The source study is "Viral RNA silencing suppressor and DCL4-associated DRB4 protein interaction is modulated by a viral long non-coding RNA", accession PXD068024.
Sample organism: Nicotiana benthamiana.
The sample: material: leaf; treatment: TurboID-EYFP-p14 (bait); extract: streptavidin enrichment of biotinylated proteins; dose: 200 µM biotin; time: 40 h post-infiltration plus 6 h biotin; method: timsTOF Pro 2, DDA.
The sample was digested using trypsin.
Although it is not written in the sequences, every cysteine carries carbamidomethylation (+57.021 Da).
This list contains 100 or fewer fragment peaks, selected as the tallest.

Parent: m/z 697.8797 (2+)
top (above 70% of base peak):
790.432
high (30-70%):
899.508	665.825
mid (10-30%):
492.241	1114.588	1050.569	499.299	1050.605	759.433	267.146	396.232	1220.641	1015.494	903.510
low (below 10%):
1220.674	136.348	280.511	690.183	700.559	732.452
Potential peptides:
  SSAVFLPHGPGAVR - 45%
  SSAVFIPHGPGAVR - 45%
Fragment matches, taking the likeliest candidate:
b5 492.241
y5 499.299
y8 790.432
y9 903.510
y10 1050.569
b13 1220.641
y12 1220.674